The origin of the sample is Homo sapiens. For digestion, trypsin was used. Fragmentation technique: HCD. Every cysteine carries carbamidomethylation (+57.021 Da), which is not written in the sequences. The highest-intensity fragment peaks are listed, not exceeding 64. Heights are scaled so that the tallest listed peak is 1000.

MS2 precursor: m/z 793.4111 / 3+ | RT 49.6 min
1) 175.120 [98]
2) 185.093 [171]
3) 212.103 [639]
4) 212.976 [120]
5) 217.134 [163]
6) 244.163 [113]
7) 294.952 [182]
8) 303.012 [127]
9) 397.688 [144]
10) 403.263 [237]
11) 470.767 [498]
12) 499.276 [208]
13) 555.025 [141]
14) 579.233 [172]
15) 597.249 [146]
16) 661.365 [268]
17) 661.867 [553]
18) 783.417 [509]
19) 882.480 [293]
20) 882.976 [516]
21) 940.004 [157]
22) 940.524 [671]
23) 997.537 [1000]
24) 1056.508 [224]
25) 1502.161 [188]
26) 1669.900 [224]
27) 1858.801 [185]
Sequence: SPSLDNPTPFPNLGPSENPLKR via the M+1 peak, 90%
Modified residues: none; Formula: C105H165N29O34; Share of listed intensity explained: 73%; Backbone bonds with an ion: 7 of 21
Marked peaks:
y1	175.120
b2	185.093
internal NP	212.103
y8++	470.767
y9++	499.276
b6-NH3	597.249
y12++	661.365
y12++ M+1	661.867
y14++	783.417
y16++	882.480
y16++ M+1	882.976
y8	940.524
y9	997.537
b10	1056.508